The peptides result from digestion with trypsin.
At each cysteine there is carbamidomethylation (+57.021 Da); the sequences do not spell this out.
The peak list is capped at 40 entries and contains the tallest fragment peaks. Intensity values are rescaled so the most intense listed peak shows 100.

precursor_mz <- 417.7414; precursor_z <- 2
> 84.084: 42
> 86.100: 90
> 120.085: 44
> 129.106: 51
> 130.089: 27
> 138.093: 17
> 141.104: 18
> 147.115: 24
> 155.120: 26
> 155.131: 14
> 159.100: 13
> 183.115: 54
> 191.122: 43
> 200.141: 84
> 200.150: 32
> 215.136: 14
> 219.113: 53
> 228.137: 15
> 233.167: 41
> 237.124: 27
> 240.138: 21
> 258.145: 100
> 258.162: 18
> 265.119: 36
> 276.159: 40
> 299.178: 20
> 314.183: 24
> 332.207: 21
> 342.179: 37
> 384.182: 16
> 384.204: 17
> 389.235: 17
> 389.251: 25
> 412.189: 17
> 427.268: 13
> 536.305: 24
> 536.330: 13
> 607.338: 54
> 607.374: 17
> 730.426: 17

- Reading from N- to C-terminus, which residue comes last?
  Lysine, written K.

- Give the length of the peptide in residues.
  Residue count: 7.

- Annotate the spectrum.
  147.115 is y1, 200.141 is a2, 228.137 is b2, 258.145 is y2-H2O, 276.159 is y2, 389.235 is y3, 536.305 is y4, 607.338 is y5

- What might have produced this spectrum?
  {"NLAFIEK": 0.98}

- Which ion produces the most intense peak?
  You are looking at y2-H2O at m/z 258.145, which corresponds to the last 2 residues (EK), charge 1+ after loss of water.

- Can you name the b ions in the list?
  b2.